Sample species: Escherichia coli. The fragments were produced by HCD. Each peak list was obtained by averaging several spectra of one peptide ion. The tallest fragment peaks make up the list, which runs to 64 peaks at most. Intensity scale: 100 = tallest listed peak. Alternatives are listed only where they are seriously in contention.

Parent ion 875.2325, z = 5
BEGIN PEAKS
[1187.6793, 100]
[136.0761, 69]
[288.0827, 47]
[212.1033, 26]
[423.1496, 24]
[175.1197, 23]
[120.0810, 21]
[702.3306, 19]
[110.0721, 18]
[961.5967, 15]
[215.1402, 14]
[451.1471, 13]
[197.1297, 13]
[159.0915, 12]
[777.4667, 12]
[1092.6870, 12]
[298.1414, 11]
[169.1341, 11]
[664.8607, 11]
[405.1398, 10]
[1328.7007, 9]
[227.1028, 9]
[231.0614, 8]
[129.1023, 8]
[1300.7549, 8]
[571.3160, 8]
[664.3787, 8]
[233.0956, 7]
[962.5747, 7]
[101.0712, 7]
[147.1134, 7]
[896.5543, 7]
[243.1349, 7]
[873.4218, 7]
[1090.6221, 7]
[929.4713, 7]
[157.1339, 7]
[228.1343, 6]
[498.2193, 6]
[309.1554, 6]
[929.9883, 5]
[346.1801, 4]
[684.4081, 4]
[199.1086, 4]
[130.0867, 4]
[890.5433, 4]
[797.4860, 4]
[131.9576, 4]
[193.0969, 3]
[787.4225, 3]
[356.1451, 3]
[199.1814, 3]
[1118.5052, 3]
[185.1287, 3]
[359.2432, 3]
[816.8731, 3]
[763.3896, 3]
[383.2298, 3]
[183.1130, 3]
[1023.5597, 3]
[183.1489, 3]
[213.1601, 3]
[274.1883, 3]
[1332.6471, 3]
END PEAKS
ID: TMLLQN(+0.98)IAQSIAYN(+0.98)HPDC(+57.02)VLMVLLIDERPEEVTEMQR
Certainty: low
Assignments:
101.07	imm. Q
110.07	imm. H
136.08	imm. Y
175.12	y1
233.10	b2
346.18	b3
356.15	PEE internal
763.39	y6
929.47	y15 2+
929.99	y15 2+ isotope
1118.51	y9